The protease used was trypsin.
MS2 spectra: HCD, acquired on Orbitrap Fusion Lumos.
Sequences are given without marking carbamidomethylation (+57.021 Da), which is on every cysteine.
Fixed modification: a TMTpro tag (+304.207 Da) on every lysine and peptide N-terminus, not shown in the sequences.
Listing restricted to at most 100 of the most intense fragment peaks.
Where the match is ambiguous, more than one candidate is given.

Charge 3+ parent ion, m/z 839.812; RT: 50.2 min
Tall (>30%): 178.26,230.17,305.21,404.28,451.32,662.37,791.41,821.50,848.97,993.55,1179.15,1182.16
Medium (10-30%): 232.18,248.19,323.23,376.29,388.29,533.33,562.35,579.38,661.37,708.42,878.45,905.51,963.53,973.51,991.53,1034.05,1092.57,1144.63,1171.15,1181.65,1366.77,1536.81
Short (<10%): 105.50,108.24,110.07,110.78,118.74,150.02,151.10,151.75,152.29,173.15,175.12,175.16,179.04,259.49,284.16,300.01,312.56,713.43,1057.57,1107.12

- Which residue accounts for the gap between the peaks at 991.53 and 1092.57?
  The match is threonine (T): gap 101.04, residue mass 101.05.

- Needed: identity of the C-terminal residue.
  Lysine (K).

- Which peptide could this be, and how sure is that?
  VEEESITKGDLEQK
Probability: 99%

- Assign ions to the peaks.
  intact tag 305.21, a1 376.29, b1 404.28, y1 451.32, b2 533.33, y2-NH3 562.35, y2 579.38, b3 662.37, y3 708.42, y7++ 713.43, b4 791.41, y4 821.50, b10++ 848.97, b5 878.45, b11++ 905.51, a6 963.53, b6-H2O 973.51, b6 991.53, y6 993.55, b13++ 1034.05, y13++ 1057.57, b7 1092.57

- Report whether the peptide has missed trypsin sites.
  1 altogether: after K8.